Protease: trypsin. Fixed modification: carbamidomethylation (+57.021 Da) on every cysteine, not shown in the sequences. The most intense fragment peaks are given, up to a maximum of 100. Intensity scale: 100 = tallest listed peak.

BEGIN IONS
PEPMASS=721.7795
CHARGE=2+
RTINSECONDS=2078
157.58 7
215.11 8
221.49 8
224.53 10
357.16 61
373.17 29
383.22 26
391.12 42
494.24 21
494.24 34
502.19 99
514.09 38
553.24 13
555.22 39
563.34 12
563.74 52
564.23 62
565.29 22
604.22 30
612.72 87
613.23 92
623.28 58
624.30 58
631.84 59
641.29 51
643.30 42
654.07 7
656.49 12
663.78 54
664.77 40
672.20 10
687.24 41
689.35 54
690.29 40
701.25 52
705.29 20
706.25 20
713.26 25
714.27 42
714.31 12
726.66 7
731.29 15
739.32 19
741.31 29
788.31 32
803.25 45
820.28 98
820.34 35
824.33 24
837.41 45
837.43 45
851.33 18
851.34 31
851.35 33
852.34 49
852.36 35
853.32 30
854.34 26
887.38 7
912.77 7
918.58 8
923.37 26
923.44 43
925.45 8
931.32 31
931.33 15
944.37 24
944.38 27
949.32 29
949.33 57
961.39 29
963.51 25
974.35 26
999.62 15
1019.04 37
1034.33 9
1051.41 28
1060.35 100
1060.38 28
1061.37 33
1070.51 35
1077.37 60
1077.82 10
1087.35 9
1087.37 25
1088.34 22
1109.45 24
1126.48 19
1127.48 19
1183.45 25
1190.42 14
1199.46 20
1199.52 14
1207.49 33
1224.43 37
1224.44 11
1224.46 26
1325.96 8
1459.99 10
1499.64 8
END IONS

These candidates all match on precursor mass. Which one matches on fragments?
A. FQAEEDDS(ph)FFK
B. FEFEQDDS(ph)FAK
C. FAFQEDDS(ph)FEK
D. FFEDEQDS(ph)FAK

The answer is C. Match counts for b and y ions: 0 for A, 0 for B, 8 for C and 0 for D.

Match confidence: 99%
What each peak is: 820.28 [y(6)], 949.32 [y(7)], 1077.37 [y(8)], 1224.44 [y(9)], 612.72 [y(9) 2+], 494.24 [b(4)], 623.28 [b(5)], 853.32 [b(7)], 687.24 [y(5)-H2O], 803.25 [y(6)-NH3], 851.34 [y(7)-H3PO4], 931.32 [y(7)-H2O], 1060.35 [y(8)-NH3], 1126.48 [y(9)-H3PO4], 563.74 [y(9)-H3PO4 2+], 604.22 [y(9)-NH3 2+], 713.26 [precursor-NH3 2+], 1127.48 [y(9)-H3PO4 M+1]